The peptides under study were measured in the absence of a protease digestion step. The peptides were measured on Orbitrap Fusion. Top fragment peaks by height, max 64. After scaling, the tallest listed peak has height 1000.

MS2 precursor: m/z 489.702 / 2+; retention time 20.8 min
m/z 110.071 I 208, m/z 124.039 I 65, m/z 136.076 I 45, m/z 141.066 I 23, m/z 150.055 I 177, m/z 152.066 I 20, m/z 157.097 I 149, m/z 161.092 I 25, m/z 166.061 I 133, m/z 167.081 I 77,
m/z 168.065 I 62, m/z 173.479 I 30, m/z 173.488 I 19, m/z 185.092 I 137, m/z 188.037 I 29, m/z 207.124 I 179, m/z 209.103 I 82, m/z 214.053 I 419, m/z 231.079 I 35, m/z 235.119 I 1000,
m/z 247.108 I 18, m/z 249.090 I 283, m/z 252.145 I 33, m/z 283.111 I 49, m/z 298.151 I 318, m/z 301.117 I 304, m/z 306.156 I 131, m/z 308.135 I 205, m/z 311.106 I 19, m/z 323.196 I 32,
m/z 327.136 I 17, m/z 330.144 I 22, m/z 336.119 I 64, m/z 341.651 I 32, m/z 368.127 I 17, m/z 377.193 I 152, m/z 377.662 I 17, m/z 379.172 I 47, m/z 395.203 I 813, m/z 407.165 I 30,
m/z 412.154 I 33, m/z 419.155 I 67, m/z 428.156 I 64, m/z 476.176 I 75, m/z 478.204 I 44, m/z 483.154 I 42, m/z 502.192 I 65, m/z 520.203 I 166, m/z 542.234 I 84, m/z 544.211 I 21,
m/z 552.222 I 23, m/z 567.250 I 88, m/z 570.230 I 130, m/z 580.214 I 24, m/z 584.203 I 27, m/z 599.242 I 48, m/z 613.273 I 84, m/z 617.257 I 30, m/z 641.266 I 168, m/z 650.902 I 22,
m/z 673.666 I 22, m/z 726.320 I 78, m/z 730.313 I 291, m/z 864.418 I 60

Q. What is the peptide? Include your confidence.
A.
1) TM[Oxidation]YGDPHAA [99%]

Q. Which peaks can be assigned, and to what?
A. y4 395.203; y3 298.151; y7 730.313; b2 249.090; imm(H) 110.071; b5-CH4SO 520.203; y4-H2O 377.193; b2-CH4SO 185.092; PHA internal 306.156; y6 567.250; YGD internal 336.119; imm(Y) 136.076; M[Oxidation]YGD internal 483.154; b2-H2O 231.079; b3 412.154; GDPH internal 407.165; b6-CH4SO 617.257; b5 584.203; y2 161.092; M[Oxidation]YG internal 368.127

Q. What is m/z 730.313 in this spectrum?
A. m/z 730.313 is due to y7, that is, the last 7 residues (YGDPHAA), charge 1+.